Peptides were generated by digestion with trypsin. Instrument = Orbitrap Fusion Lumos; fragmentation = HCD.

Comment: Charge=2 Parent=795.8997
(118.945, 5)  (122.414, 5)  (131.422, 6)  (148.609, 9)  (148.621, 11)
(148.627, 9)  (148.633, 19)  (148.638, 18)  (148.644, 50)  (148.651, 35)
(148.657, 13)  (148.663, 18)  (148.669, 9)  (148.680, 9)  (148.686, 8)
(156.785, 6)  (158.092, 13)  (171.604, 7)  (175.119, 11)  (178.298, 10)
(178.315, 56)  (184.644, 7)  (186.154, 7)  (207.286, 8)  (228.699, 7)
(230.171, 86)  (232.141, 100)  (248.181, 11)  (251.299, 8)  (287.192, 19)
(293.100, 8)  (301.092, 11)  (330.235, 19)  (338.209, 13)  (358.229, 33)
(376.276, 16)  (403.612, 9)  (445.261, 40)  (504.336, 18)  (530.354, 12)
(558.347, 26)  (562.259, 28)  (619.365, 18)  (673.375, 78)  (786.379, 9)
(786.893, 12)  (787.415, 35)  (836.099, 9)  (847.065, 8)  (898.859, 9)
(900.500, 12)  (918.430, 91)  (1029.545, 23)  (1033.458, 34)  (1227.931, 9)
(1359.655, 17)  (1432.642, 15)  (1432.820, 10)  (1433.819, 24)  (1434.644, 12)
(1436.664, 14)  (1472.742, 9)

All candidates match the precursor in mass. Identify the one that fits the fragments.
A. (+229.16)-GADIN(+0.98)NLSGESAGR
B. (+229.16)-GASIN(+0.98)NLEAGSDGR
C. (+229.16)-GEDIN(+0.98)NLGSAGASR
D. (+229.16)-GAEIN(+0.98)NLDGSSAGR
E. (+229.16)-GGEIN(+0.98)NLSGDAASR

Option: B; peptide: (+229.16)-GASIN(+0.98)NLEAGSDGR.

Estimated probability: 99%
Peak annotations:
158.09 → y1-NH3
175.12 → y1
230.17 → intact tag
232.14 → y2
287.19 → b1
330.24 → a2
358.23 → b2
445.26 → b3
530.35 → a4
558.35 → b4
562.26 → y6
673.38 → b5
786.38 → y8-H2O
786.89 → p-H2O 2+
787.42 → b6
900.50 → b7
918.43 → y9
1029.55 → b8
1033.46 → y10
1359.66 → b12